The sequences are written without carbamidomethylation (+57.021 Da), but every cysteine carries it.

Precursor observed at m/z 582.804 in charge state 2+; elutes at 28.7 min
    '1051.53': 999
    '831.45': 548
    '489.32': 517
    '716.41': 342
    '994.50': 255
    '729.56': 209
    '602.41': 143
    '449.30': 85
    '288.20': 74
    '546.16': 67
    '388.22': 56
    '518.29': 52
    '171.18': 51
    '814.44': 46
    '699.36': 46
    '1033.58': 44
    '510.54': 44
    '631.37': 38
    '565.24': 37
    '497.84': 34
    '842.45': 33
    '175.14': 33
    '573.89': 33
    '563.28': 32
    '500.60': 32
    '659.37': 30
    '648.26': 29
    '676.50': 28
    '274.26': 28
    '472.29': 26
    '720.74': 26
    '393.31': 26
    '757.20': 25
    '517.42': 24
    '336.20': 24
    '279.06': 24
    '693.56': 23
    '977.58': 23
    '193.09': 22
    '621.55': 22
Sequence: IGYDNITNVR
Estimated probability: 99%
Chemical formula: C50H81N15O17
Theoretical neutral mass: 1163.5935 Da
Backbone bonds with an ion: 9 of 9
Assigned peaks: 1051.53: y9, 831.45: y7, 489.32: y4, 716.41: y6, 994.50: y8, 602.41: y5, 449.30: b4, 546.16: b5-NH3, 388.22: y3, 171.18: b2, 814.44: y7-NH3, 699.36: y6-NH3, 1033.58: y9-H2O, 497.84: y8++, 175.14: y1, 573.89: parent-H2O++, 563.28: b5, 659.37: b6-NH3, 274.26: y2, 472.29: y4-NH3, 977.58: y8-NH3

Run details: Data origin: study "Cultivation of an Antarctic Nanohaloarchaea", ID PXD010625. Recorded for this sample: run type: fraction series; organism: Candidatus Nanohaloarchaeum antarcticus with Halorubrum lacusprofundi (enrichment co-culture); material: cells (whole cell protein extract); extract: SDS-PAGE gel slice, in-gel trypsin digest; fraction: gel slice below 52 kDa. Protease used: trypsin. The instrument in this experiment was Orbitrap Fusion Lumos. Fragment m/z values are accurate only to about 0.5.